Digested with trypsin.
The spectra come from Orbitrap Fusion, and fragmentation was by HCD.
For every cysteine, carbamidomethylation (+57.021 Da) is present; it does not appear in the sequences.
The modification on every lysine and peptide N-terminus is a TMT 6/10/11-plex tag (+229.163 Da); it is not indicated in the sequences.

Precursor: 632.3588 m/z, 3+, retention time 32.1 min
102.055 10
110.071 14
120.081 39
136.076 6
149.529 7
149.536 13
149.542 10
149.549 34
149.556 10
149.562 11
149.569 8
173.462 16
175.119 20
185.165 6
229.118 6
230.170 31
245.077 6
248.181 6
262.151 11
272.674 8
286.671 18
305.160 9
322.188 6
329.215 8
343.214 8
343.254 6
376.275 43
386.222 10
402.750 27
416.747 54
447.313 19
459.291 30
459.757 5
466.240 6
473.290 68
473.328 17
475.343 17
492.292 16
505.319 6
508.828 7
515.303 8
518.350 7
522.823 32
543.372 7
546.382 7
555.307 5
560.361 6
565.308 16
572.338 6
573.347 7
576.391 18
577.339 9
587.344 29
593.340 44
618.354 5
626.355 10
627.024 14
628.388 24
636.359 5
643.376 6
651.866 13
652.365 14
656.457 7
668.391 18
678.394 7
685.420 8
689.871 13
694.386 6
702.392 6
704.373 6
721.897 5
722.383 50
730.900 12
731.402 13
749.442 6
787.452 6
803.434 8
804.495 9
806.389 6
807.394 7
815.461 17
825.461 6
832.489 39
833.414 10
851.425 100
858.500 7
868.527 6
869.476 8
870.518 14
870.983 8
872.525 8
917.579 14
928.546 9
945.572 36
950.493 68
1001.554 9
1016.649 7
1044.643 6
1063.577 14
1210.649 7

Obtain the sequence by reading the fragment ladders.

The precursor sits at m/z 632.3588 with charge 3+, so the neutral mass is 1894.055 Da.

Reading the y ions from the C-terminus, with water plus a proton (19.018) as the start:
y1 175.119: +156.101 = R
y2 322.188: +147.069 = F
y4 492.292: +170.104 = a mass that would fit A + V, or G + L/I
y5 593.340: +101.048 = T
y6 722.383: +129.043 = E
y7 851.425: +129.042 = E
y8 950.493: +99.068 = V
y9 1063.577: +113.084 = L/I
y10 1210.649: +147.072 = F
Taking the last y ion from MH+ leaves 684.41 = a stretch that the mass alone does not identify

With a proton (1.007) as the starting point, the b ladder from the N-terminus reads:
b(n) 572.338: +571.331 = a mass that would fit R + W, after taking off the terminal +229.16
b(n) 685.420: +113.082 = L/I
b(n) 832.489: +147.069 = F
b(n) 945.572: +113.083 = L/I
b(n) 1044.643: +99.071 = V

Sequence with mass gaps: (571.331 Da)LFLVEET(170.104 Da)FR. Mass does not tell L from I, so L stands for either.

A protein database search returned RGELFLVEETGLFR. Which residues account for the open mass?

Gap 571.331 -> [+229.1629]-RGE (571.328)
Gap 170.104 -> GL (170.106)
Whole peptide: calculated 1894.052 Da, measured 1894.055.

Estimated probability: 0.99
Peaks accounted for:
175.119,y1
322.188,y2
492.292,y4
593.340,y5
722.383,y6
851.425,y7
950.493,y8
1063.577,y9
1210.649,y10
572.338,b3
286.671,b3^2
685.420,b4
343.214,b4^2
832.489,b5
416.747,b5^2
945.572,b6
473.290,b6^2
1044.643,b7
522.823,b7^2
587.344,b8^2
651.866,b9^2
702.392,b10^2
730.900,b11^2
305.160,y2-NH3
704.373,y6-H2O
833.414,y7-H2O
555.307,b3-NH3
668.391,b4-NH3
815.461,b5-NH3
928.546,b6-NH3
721.897,b11-H2O^2
804.495,a5
917.579,a6
1016.649,a7
626.355,precursor-H2O^3
229.118,int. VE
102.055,Imm-E
120.081,Imm-F
230.170,intact tag
652.365,b9^2 iso1
731.402,b11^2 iso1
Another precursor seems to contribute: DGLLPENTFIVGYAR (3+), giving y4 466.240, b3 515.303, y5 565.308, b4 628.388, y6 678.394, y7 825.461